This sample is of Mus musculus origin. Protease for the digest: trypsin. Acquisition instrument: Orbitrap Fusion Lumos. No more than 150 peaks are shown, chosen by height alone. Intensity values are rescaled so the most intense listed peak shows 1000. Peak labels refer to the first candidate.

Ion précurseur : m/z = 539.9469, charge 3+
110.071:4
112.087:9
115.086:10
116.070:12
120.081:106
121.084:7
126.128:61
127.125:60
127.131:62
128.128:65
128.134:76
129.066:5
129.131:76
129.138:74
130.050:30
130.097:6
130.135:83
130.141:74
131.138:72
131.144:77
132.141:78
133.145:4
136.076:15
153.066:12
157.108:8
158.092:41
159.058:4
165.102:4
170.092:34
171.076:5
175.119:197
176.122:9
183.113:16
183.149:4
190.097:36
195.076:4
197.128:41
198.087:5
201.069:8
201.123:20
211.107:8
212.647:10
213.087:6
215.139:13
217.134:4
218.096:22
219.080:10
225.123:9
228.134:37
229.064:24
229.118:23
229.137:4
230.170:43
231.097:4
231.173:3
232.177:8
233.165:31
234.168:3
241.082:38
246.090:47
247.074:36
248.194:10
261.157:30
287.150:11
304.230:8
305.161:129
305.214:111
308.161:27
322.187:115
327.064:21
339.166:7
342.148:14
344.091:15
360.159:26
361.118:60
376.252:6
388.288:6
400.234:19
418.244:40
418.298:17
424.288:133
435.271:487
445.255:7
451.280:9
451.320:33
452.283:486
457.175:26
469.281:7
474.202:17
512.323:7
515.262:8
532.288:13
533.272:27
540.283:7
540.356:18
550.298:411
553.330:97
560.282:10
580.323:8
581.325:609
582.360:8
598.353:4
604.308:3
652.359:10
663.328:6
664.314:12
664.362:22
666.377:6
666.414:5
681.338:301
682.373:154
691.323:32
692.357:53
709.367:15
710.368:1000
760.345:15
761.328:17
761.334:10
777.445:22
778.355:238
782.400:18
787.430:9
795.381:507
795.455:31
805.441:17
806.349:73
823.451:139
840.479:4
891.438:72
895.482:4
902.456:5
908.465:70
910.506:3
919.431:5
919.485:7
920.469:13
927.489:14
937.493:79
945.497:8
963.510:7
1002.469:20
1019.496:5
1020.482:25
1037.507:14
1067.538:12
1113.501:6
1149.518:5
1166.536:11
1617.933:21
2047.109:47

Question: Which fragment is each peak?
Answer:
- 112.087: immonium R-NH3
- 120.081: immonium F
- 121.084: immonium F isotope
- 126.128: reporter ion
- 127.125: reporter ion
- 127.131: reporter ion
- 128.128: reporter ion
- 128.134: reporter ion
- 129.131: reporter ion
- 129.138: reporter ion
- 130.135: reporter ion
- 130.141: reporter ion
- 131.138: reporter ion
- 131.144: reporter ion
- 132.141: reporter ion
- 133.145: reporter ion
- 157.108: y1-H2O
- 158.092: y1-NH3
- 175.119: y1
- 176.122: y1 isotope
- 201.123: DL-CO internal
- 218.096: NM-CO internal
- 219.080: MD-CO internal
- 228.134: LN internal
- 229.118: DL internal
- 229.137: LN internal isotope
- 233.165: LF-CO internal
- 234.168: LF-CO internal isotope
- 246.090: NM internal
- 247.074: MD internal
- 261.157: LF internal
- 305.161: y2-NH3
- 305.214: whole tag
- 322.187: y2
- 360.159: MDL internal
- 361.118: NMD internal
- 418.244: y3-NH3
- 424.288: a1
- 435.271: y3
- 452.283: b1
- 474.202: LNMD internal
- 532.288: y4-H2O
- 533.272: y4-NH3
- 550.298: y4
- 553.330: a2
- 581.325: b2
- 663.328: y5-H2O
- 664.314: y5-NH3
- 681.338: y5
- 682.373: a3
- 692.357: b3-H2O
- 710.368: b3
- 778.355: y6-NH3
- 795.381: y6
- 795.455: a4
- 805.441: b4-H2O
- 823.451: b4
- 891.438: y7-NH3
- 908.465: y7
- 919.485: b5-H2O
- 920.469: b5-NH3
- 937.493: b5
- 1019.496: y8-H2O
- 1020.482: y8-NH3
- 1037.507: y8
- 1149.518: y9-NH3

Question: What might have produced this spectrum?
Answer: (tmtpro)-FEELNMDLFR
Confidence in the match: confident, 99%

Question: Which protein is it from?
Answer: Endoplasmic reticulum chaperone BiP (Hspa5, P20029), residues 328 to 337.

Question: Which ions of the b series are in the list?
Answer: b1, b2, b3, b4 and b5.

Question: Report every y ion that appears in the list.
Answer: y1, y2, y3, y4, y5, y6, y7 and y8.

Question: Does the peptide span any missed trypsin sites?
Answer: The peptide contains none.